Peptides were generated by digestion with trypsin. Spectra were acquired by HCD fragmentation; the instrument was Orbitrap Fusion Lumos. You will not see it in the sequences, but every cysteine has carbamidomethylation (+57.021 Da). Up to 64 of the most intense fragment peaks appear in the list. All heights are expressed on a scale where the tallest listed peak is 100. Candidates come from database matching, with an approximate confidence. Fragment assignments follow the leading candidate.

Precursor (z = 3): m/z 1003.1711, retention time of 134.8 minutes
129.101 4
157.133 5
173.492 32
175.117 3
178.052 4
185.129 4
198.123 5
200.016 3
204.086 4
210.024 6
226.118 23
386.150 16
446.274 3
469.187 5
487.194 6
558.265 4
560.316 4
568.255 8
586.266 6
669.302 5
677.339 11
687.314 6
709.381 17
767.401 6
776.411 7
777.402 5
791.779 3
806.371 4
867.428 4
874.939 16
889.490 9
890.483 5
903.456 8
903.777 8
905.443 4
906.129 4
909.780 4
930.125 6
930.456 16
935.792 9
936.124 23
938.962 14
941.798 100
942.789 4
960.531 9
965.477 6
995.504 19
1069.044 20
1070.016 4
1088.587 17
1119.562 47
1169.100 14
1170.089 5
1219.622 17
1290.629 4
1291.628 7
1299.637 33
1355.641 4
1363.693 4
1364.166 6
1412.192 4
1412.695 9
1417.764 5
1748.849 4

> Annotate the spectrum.
a2 at 157.133, y1 at 175.117, b2 at 185.129, int(PQ-CO) at 198.123, int(PQ) at 226.118, int(PQC) at 386.150, int(PQCT) at 487.194, int(PQCTV) at 586.266, y6 at 677.339, int(PQCTVT) at 687.314, y15²⁺ at 709.381, y7 at 776.411, y18²⁺ at 874.939, y8 at 889.490, y19-NH3²⁺ at 930.456, y19²⁺ at 938.962, y27³⁺ at 941.798, y9 at 960.531, y28³⁺ at 965.477, y20²⁺ at 995.504, y21²⁺ at 1069.044, y11 at 1088.587, y22²⁺ at 1119.562, y23²⁺ at 1169.100, y24²⁺ at 1219.622, y25-H2O²⁺ at 1290.629, y25²⁺ at 1299.637, y27²⁺ at 1412.192, y27²⁺ iso1 at 1412.695, y15 at 1417.764, y18 at 1748.849

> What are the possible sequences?
LAPQCTVTFLQSEDGSGKGAALVTAVACR (prob. 99%)